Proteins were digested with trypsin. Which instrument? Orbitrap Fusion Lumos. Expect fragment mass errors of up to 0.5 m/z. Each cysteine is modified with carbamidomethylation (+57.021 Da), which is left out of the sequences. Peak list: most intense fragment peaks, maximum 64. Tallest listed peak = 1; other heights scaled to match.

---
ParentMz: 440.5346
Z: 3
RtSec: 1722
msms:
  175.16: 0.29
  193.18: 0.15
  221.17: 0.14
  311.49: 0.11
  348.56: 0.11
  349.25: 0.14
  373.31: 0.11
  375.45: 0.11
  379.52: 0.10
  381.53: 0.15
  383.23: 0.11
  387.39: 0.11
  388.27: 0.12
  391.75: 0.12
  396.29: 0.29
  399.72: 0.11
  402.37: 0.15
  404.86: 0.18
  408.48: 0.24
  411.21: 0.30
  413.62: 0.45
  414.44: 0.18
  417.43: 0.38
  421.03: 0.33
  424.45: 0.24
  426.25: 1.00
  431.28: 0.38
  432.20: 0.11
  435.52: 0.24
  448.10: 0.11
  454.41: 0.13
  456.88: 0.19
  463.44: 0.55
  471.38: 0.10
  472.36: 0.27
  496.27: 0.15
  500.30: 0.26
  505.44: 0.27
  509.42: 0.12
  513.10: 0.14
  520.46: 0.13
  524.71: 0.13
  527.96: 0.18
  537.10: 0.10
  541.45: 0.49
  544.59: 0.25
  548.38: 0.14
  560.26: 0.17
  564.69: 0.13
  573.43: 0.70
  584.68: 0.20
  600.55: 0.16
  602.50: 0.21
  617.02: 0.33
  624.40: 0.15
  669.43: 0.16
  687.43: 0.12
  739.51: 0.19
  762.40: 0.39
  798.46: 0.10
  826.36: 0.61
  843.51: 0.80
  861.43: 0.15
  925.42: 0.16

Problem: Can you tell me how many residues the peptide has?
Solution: 12 residues in total.

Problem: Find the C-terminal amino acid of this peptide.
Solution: Arginine, symbol R.

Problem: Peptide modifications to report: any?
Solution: Yes, this peptide has oxidation on M9.

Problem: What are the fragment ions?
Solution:
y3	349.25
y4	496.27
y5	624.40
y6	739.51
y7	826.36
y7++	413.62
y8	925.42
y8++	463.44
y11++	617.02
y1 or b2	175.16
y10++ or b11++	573.43

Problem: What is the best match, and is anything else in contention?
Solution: SSGYVSDKM[Oxidation]SSR
Est. probability: 0.99